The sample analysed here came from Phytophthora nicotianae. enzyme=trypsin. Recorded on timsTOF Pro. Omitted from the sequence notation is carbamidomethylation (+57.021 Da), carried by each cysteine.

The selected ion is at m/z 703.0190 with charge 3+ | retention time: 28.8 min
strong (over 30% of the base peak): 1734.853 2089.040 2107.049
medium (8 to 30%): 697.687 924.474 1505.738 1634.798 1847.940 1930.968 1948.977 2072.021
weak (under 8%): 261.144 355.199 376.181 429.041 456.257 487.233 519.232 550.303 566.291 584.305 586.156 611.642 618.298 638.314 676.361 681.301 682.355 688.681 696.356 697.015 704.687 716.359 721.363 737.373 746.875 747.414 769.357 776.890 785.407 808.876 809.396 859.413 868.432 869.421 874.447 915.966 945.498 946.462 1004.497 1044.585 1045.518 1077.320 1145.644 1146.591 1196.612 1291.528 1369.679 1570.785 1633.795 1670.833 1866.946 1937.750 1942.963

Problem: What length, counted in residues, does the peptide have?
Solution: 19 residues long.

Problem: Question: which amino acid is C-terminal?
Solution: Lysine (K).

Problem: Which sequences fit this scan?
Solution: TGTLTQNVM[Oxidation]TVAHVVYDNK
Certainty: confident, 99%

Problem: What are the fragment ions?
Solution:
2107.049 → precursor
1734.853 → y15
1505.738 → y13
1948.977 → y17
1847.940 → y16
1930.968 → y17-H2O
1634.798 → y14 M+1
924.474 → y16^2
1633.795 → y14
874.447 → y7
638.314 → y5
737.373 → y6
859.413 → y15-NH3^2
696.356 → y12^2
697.015 → precursor-H2O^3
1942.963 → b18-H2O
584.305 → b6-H2O
915.966 → y16-NH3^2
1045.518 → b10-H2O
376.181 → y3
716.359 → b7
808.876 → y14-NH3^2
355.199 → b4-H2O

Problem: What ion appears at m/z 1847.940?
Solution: The signal at m/z 1847.940 is annotated y16: the last 16 residues (LTQNVMTVAHVVYDNK), charge 1+.